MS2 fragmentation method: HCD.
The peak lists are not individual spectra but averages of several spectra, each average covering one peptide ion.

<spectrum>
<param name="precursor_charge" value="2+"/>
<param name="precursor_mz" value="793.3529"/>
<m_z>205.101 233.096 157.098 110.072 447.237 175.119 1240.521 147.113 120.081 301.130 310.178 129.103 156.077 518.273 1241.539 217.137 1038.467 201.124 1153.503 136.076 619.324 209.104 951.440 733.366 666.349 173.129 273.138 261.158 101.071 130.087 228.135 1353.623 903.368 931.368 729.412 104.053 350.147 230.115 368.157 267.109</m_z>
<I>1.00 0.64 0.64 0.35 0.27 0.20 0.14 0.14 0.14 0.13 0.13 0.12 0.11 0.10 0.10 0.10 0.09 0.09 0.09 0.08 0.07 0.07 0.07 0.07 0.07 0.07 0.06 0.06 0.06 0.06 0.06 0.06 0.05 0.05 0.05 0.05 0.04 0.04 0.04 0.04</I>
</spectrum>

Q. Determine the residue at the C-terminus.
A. Lysine, written K.

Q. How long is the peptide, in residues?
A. Peptide length = 14 residues.

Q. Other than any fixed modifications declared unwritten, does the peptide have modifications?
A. Yes, namely deamidation on N5.

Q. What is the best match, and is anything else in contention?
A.
1. TMLSN(+0.98)SSMNTAHYK [99%]

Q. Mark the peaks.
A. y1 147.113, y2 310.178, y3 447.237, y4 518.273, y5 619.324, y6 733.366, y8 951.440, y9 1038.467, y10 1153.503, y11 1240.521, y12 1353.623, b2 233.096, y1-H2O 129.103, y1-NH3 130.087, a2 205.101, int(LS-CO) 173.129, int(LS) 201.124, int(AH) 209.104, int(HY-CO) 273.138, int(HY) 301.130, Imm-M 104.053, Imm-H 110.072, Imm-Y 136.076, y11+i 1241.539

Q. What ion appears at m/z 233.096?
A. At m/z 233.096 the ion is b2, which denotes the first 2 residues (TM), charge 1+.

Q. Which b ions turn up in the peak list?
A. b2.

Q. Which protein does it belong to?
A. Periplasmic oligopeptide-binding protein OppA (oppA, P23843), residues 455 to 468.